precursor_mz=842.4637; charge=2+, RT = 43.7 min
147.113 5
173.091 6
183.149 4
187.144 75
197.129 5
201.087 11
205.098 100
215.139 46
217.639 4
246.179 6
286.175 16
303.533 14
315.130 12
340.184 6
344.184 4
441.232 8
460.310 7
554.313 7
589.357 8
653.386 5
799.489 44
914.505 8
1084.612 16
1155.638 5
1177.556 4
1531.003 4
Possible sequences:
1) TLAENAGLDPIETLVK: confident
Mods: none
Formula: C74H126N18O26
Precursor mass error: +2.2 ppm
Intensity explained: 68%
Bond coverage: 9 of 15
From protein: Thermosome subunit (PFDSM3638_09940, A0A5C0XS07)
Position in protein: 450-465
Species: Pyrococcus furiosus
Precursor neutral mass: 1682.913 Da
Annotated peaks:
mz,ion
147.11,y1
246.18,y2
460.31,y4
589.36,y5
799.49,y7
914.51,y8
1084.61,y10
215.14,b2
286.18,b3
197.13,b2-H2O
187.14,a2
173.09,int(AE-CO)
201.09,int(AE)
315.13,int(AEN)
340.18,int(PIE)
441.23,int(PIET)
554.31,int(PIETL)
653.39,int(PIETLV)

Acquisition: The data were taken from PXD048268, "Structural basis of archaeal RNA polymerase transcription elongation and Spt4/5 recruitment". Sample organism: Pyrococcus furiosus. Conditions of this sample: material: His-tag affinity eluate from cell lysate; genotype: His-tagged rpoD (RNA polymerase subunit D); treatment: pulldown bait: His-tagged RNA polymerase; time: 12 hours growth; medium: half-strength SME with yeast extract, peptone, pyruvate; setting: 95 °C, anaerobic. The protein sample was treated with trypsin for digestion. Data were collected on Q Exactive HF.